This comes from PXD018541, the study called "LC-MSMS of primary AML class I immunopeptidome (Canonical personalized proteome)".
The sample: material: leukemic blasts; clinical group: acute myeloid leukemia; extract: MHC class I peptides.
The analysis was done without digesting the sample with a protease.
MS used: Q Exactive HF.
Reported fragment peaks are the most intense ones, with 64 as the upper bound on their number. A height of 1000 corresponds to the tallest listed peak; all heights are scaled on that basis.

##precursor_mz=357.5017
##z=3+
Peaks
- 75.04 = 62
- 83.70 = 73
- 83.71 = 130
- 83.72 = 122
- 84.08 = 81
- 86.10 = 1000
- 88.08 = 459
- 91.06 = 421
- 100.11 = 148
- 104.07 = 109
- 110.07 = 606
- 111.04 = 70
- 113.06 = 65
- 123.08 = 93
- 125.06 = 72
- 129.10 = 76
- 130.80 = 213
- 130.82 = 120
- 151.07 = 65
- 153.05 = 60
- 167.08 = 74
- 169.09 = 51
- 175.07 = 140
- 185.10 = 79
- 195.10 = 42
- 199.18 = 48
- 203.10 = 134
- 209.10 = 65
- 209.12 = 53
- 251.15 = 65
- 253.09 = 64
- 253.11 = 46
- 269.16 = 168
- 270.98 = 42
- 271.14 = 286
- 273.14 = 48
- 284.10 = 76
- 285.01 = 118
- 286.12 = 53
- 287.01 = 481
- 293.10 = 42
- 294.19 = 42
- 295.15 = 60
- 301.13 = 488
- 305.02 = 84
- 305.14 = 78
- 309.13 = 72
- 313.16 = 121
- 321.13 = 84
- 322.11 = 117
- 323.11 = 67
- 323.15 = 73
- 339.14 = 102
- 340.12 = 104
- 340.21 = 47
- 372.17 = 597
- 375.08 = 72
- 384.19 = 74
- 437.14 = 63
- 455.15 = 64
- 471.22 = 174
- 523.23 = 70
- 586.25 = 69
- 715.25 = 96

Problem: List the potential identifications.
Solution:
1. YHALDSDHL	99%

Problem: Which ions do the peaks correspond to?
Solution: L/I immonium = 86.10 | H immonium = 110.07 | b3 = 372.17 | b2 = 301.13 | y4 = 471.22 | y2 = 269.16 | int. SDH-H2O = 322.11 | int. SDH = 340.12 | y3 = 384.19 | y5 = 586.25 | y2-H2O = 251.15 | int. DSDH = 455.15 | a2 = 273.14